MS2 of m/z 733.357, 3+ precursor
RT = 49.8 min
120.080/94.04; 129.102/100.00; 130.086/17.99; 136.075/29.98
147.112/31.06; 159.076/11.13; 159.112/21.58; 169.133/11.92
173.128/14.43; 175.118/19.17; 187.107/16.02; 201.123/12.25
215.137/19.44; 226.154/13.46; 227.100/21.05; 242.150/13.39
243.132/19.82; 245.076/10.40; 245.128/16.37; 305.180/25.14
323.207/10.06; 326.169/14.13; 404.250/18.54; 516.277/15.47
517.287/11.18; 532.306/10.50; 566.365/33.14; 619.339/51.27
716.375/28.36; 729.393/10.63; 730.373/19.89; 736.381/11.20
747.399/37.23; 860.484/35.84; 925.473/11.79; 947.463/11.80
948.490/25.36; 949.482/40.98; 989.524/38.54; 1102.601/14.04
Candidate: GTSNMSFEELLELQSQVGTK, secure, 99%
PTMs: none | Chemical formula: C93H152N24O35S | Calculated monoisotopic mass: 2197.0573 Da | Matched intensity: 59% | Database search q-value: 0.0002 | Protein: Ribosomal RNA processing protein 36 homolog (RRP36, Q96EU6) | Residues: 44-63 | Organism: Homo sapiens | Observed mass: 2197.049 Da | Stretches of unproven order: G1-T2, S3-L10, G18-T19
Assigned peaks:
147.112 y1
305.180 y3
404.250 y4
532.306 y5
619.339 y6
747.399 y7
860.484 y8
989.524 y9
1102.601 y10
159.076 b2
129.102 y1-H2O
130.086 y1-NH3
729.393 y7-H2O
730.373 y7-NH3
215.137 internal EL-CO
242.150 internal LQ
243.132 internal EL
120.080 imm(F)

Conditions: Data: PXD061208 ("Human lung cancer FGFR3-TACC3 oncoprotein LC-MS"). The biological material was derived from Homo sapiens. The study looks for interaction partners that may mediate oncogenesis driven by the FGFR3-TACC3 fusion in lung cancer. FLAG immunoprecipitates from A549 cells expressing FGFR3 or one of two FGFR3-TACC3 fusion variants (FTS, FTL) were analysed by label-free quantitative proteomics. Proteins were digested with trypsin. The measurements used Orbitrap Exploris 480 as the mass spectrometer and HCD for fragmentation.